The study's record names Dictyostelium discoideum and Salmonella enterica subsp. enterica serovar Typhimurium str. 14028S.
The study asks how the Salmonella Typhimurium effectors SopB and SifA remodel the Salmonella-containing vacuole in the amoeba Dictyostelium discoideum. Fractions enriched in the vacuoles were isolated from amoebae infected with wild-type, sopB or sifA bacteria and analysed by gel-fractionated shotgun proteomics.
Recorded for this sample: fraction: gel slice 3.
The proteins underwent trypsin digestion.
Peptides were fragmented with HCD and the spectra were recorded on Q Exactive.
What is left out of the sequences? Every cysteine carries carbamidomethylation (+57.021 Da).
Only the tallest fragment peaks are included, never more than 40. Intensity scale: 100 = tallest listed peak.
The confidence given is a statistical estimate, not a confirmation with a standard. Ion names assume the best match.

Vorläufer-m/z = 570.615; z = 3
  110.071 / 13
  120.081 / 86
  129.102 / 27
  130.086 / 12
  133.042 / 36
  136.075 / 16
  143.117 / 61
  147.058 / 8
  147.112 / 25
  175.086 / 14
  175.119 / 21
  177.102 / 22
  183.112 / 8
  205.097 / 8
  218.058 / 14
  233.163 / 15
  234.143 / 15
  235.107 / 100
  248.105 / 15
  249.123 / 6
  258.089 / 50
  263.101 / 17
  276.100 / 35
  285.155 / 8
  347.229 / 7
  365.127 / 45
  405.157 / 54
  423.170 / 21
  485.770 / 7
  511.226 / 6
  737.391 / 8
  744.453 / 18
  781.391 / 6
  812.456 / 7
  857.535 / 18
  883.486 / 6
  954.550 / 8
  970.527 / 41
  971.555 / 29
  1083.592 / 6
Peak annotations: 110.071 -> immonium H; 120.081 -> immonium F; 129.102 -> y1-H2O; 130.086 -> y1-NH3; 133.042 -> immonium C(cam); 147.112 -> y1; 234.143 -> y2; 235.107 -> a2; 263.101 -> b2; 347.229 -> y3; 365.127 -> internal FCG; 485.770 -> y9++; 812.456 -> y7; 883.486 -> y8; 970.527 -> y9
Ranked matches:
  DFCGFISANTHILSK - very strong, 99%
Elemental formula: C76H116N20O23S; Calculated mass: 1708.8243 Da; Bond coverage: 7 of 14; Source protein: WD40 repeat-containing protein (DDB_G0293070, Q54CB5); Location: 1453-1467; Organism: Dictyostelium discoideum; Observed mass: 1708.823 Da